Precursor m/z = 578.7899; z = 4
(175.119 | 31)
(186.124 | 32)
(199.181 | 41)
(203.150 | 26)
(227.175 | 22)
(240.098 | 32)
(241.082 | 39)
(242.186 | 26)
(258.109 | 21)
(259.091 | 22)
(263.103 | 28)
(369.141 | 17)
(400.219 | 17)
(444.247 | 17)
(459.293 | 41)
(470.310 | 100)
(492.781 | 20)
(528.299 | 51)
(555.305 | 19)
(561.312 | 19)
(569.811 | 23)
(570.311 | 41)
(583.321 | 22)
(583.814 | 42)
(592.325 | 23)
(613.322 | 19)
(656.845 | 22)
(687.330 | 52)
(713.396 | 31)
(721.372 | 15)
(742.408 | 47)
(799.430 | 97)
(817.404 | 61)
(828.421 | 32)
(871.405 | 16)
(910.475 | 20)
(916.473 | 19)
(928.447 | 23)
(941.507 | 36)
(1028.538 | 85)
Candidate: ILEQEEEEEQAGKPGE[+57.0215]PSKK
Match confidence: very low, 35%
Observed mass: 2311.130 Da
Annotation: 199.181 = a2, 227.175 = b2, 400.219 = y7 2+, 459.293 = y4, 492.781 = y9 2+, 528.299 = y10 2+, 583.321 = y11-H2O 2+, 583.814 = y11-NH3 2+, 592.325 = y11 2+, 613.322 = b5, 656.845 = y12 2+, 721.372 = y13 2+, 799.430 = y7, 871.405 = b7

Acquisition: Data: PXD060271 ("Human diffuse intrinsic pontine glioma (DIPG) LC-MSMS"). Sample: Homo sapiens. Whole cell lysates pulled down with anti-Flag affinity gel; eluates run on SDS-PAGE, Coomassie-stained, all bands excised and in-gel digested; LC-MS/MS on Q Exactive HF; proteins searched against human UniProt at 1% FDR. Experimental condition: material: cells; extract: anti-Flag immunoprecipitation. Enzyme: trypsin. For these measurements the instrument was Q Exactive HF and fragmentation was done by HCD.